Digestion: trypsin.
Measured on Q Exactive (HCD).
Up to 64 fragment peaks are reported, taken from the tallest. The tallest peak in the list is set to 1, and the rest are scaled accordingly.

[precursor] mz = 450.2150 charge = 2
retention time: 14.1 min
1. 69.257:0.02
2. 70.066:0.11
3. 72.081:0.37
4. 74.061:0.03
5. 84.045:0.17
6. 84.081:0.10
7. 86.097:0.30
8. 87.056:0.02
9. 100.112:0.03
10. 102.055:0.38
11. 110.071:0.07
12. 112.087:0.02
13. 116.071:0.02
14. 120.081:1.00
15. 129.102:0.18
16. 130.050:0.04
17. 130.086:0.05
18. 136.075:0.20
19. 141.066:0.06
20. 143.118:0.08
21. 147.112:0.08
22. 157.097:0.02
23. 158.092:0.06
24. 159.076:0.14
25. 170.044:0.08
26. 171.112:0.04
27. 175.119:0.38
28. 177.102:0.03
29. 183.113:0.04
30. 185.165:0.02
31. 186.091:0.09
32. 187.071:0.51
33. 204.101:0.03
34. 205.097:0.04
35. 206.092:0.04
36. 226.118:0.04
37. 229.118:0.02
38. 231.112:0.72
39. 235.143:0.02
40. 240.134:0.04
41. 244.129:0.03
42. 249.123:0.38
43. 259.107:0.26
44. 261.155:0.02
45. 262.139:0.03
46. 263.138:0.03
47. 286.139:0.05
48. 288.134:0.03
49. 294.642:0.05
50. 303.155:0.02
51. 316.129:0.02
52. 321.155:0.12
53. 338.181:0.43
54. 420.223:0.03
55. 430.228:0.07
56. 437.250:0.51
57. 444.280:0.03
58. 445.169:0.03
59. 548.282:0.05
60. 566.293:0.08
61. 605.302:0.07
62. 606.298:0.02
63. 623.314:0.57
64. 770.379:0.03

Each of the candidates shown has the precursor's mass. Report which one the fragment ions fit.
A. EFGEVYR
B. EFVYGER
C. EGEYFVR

Result: A, EFGEVYR. Tally of matched b and y ions: 6 for A, 3 for B and 3 for C.

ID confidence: 0.99
Matched peaks:
| m/z | ion |
|---|---|
| 72.081 | immonium V |
| 84.045 | immonium E-H2O |
| 102.055 | a(1) |
| 112.087 | immonium R-NH3 |
| 120.081 | immonium F |
| 136.075 | immonium Y |
| 158.092 | y(1)-NH3 |
| 159.076 | internal-GE-CO |
| 175.119 | y(1) |
| 177.102 | internal-FG-CO |
| 187.071 | internal-GE |
| 205.097 | internal-FG |
| 229.118 | internal-EV |
| 235.143 | internal-VY-CO |
| 249.123 | a(2) |
| 259.107 | b(2)-H2O |
| 263.138 | internal-VY |
| 286.139 | internal-GEV |
| 303.155 | y(5)-H2O++ |
| 316.129 | b(3)-H2O |
| 321.155 | y(2)-NH3 |
| 338.181 | y(2) |
| 420.223 | y(3)-NH3 |
| 437.250 | y(3) |
| 445.169 | b(4)-H2O |
| 548.282 | y(4)-H2O |
| 566.293 | y(4) |
| 605.302 | y(5)-H2O |
| 623.314 | y(5) |
| 770.379 | y(6) |